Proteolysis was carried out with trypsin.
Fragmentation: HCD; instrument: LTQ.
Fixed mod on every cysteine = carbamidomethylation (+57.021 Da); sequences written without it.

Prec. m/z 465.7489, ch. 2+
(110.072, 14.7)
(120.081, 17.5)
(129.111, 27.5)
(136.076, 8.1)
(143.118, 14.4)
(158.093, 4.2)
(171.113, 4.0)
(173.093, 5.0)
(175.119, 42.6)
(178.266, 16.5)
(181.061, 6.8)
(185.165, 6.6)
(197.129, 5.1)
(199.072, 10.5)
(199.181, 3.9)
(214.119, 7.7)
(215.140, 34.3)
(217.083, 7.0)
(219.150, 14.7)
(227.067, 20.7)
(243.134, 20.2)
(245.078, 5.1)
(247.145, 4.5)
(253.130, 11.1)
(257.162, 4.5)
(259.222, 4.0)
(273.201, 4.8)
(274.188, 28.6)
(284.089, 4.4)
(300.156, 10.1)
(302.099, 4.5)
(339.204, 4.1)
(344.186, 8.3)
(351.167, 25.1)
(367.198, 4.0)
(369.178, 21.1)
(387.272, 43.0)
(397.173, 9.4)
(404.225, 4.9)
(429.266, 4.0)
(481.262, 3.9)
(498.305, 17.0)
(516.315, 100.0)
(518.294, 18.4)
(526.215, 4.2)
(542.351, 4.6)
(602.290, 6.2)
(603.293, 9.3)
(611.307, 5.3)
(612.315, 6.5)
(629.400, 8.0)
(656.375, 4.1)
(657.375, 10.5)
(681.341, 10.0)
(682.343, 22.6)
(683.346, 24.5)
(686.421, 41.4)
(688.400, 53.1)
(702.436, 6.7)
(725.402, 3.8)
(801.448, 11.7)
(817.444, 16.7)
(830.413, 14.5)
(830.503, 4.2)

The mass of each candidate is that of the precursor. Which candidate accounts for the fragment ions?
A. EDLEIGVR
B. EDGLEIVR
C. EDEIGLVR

B - EDGLEIVR. How many b and y ions match? 5 for A, 9 for B and 6 for C.

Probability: 99%
Peak labels:
158.093: y1-NH3
175.119: y1
217.083: a2
227.067: b2-H2O
245.078: b2
257.162: y2-NH3
274.188: y2
284.089: b3-H2O
300.156: int(GLE)
302.099: b3
387.272: y3
397.173: b4-H2O
498.305: y4-H2O
516.315: y4
526.215: b5-H2O
629.400: y5
686.421: y6
801.448: y7